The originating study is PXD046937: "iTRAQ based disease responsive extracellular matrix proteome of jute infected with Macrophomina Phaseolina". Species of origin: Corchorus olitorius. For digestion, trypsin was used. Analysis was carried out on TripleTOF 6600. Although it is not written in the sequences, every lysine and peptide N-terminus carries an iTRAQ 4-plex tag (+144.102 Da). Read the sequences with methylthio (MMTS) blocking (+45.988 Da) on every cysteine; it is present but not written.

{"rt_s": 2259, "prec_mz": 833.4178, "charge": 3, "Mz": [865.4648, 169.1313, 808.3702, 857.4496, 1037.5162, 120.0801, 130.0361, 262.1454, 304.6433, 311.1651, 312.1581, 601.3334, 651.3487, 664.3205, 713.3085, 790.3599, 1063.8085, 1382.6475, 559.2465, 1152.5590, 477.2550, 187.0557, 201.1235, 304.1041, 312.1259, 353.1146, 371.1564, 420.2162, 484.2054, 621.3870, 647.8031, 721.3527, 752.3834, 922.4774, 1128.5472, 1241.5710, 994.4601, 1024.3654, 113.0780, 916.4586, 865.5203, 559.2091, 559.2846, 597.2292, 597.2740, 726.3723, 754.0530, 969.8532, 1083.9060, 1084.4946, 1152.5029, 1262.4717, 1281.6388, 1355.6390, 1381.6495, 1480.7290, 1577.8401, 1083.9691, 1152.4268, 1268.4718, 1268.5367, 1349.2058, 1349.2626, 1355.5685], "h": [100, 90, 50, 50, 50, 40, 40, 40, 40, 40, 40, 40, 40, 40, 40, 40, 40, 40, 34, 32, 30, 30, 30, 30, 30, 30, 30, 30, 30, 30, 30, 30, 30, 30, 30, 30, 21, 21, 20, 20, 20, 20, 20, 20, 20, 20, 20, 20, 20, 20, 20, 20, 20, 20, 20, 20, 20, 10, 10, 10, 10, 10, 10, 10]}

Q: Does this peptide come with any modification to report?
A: Yes. To be listed: oxidation on M1.

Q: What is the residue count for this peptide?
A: A total of 21 residues.

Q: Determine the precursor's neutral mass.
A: M = (m/z − 1.00728) × 3 = 2497.232 Da.

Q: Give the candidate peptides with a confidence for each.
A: M(+15.99)QPFGSLPVTQDGDLTLFESR
Confidence: almost certain, 99%

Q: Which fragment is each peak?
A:
ion	m/z
y2	262.15
y5	651.35
y6	752.38
y7	865.46
y9	1037.52
y10	1152.56
y12	1381.65
y13	1480.73
y14	1577.84
b2	420.22
b4	664.32
b5	721.35
b6	808.37
b6-18	790.36
b7-64	857.45
immonium F	120.08

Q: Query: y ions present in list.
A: y2, y5, y6, y7, y9, y10, y12, y13 and y14.

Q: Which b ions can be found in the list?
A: b2, b4, b5 and b6.